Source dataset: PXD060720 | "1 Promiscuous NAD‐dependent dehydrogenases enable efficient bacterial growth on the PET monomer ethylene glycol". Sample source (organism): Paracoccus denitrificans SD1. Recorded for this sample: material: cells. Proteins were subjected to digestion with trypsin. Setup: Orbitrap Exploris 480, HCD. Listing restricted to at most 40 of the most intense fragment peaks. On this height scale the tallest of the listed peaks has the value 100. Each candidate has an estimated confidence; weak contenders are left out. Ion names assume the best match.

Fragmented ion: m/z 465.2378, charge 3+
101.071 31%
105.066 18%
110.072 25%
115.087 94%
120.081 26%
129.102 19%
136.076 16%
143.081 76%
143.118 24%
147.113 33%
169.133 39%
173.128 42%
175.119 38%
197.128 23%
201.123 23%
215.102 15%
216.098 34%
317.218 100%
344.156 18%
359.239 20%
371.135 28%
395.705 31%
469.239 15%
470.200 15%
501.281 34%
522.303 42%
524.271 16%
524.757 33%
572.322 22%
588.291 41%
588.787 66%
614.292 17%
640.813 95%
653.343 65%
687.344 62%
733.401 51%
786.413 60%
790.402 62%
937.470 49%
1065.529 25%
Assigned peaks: 175.12 y1 | 359.24 y3 | 522.30 y4 | 653.34 y5 | 790.40 y6 | 395.71 y6++ | 937.47 y7 | 469.24 y7++ | 1065.53 y8 | 640.81 y10++ | 201.12 b2 | 524.76 y8-NH3++ | 588.79 y9-NH3++ | 173.13 a2 | 216.10 int(SQ) | 344.16 int(SQQ) | 101.07 imm Q | 110.07 imm H | 120.08 imm F | 136.08 imm Y
Suggested sequence: LSQQFHMYLAR (prob. 99%)
Modifications: none
Calculated monoisotopic mass: 1392.6972 Da
Precursor mass error: -4.1 ppm
Explained intensity: 49%
Precursor neutral mass: 1392.692 Da
Order not fixed by the main ion series: L9-A10